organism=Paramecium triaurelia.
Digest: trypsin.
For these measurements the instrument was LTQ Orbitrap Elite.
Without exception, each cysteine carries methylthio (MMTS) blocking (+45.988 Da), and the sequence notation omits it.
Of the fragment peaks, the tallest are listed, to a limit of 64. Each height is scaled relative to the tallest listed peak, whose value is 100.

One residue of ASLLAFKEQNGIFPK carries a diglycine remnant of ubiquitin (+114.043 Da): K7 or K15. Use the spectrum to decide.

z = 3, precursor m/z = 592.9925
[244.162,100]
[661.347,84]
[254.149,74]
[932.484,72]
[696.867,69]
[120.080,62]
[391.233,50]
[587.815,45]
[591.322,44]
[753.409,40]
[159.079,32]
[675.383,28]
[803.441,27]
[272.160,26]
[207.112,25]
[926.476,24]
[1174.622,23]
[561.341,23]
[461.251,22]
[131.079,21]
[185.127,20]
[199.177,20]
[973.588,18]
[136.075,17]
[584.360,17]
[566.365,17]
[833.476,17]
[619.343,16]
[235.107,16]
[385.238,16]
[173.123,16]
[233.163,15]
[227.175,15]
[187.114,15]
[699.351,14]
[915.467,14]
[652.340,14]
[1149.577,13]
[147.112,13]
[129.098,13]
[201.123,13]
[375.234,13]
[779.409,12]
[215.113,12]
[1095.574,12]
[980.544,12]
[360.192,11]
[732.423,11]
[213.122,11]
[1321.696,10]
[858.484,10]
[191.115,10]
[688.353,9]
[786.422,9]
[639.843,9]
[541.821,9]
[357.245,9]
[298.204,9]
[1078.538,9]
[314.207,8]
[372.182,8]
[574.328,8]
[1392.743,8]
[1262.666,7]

The position is K7, as in ASLLAFK[+114.0429]EQNGIFPK. It is K7, and not K15, that fits y3 at 391.233, y7 at 803.441 and y8 at 932.484.

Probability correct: 85%
Assignments: 244.162 is y2, 661.347 is y10++, 254.149 is b3-H2O, 932.484 is y8, 696.867 is y11++, 120.080 is immonium F, 391.233 is y3, 587.815 is y9++, 753.409 is y12++, 159.079 is b2, 675.383 is y6, 803.441 is y7, 272.160 is b3, 1174.622 is y9, 561.341 is y5, 461.251 is int AFK[+114.0429], 185.127 is int LA, 227.175 is int LL, 915.467 is y8-NH3, 652.340 is y10-H2O++, 147.112 is y1, 201.123 is int SL, 1321.696 is y10, 688.353 is y11-NH3++, 786.422 is y7-NH3, 314.207 is int SLL, 1392.743 is y11